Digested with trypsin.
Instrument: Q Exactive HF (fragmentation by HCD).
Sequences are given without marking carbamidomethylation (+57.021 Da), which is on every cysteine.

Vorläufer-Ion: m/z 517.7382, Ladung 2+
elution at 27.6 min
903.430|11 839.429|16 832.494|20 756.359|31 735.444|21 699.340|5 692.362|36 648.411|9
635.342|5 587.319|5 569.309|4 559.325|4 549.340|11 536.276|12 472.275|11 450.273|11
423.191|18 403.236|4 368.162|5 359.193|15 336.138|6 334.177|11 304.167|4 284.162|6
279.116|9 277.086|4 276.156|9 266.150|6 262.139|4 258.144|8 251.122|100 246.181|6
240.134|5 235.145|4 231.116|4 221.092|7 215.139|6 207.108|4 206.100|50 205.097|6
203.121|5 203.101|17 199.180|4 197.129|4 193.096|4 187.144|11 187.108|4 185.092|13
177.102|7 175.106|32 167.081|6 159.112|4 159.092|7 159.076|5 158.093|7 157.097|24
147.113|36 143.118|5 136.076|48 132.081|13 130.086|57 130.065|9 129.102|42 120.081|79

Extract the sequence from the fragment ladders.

The neutral mass is 1033.462 Da for the 2+ precursor at m/z 517.7382.

y series, reading in from the C-terminus, initial value water plus a proton (19.018):
y1 147.113: +128.095 = K
y2 276.156: +129.043 = E
y3 423.191: +147.035 = M(+15.99)
y4 536.276: +113.085 = L/I
y5 699.340: +163.064 = Y
y6 756.359: +57.019 = G
y7 903.430: +147.071 = F
End of the y ladder to MH+: 131.04 = M

Here is the b series, read from the N-terminus and starting from a proton (1.007):
b2 279.116: +278.109 = maybe D + Y, or F + M; order not shown
b3 336.138: +57.022 = G

Answer: the peptide is MFGYLM[Oxidation]EK, with calculated mass 1033.461 Da. The steps do not tell L from I, so the letters chosen there are not shown by the ladders.

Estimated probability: 99%
Fragment matches: 120.081 imm(F); 129.102 y1-H2O; 130.086 y1-NH3; 136.076 imm(Y); 147.113 y1; 177.102 internal-FG-CO; 193.096 internal-GY-CO; 205.097 internal-FG; 221.092 internal-GY; 251.122 a2; 258.144 y2-H2O; 276.156 y2; 277.086 internal-M[Oxidation]E; 279.116 b2; 334.177 internal-GYL; 336.138 b3; 359.193 y3-CH4SO; 368.162 internal-FGY; 423.191 y3; 472.275 y4-CH4SO; 536.276 y4; 635.342 y5-CH4SO; 692.362 y6-CH4SO; 699.340 y5; 756.359 y6; 839.429 y7-CH4SO; 903.430 y7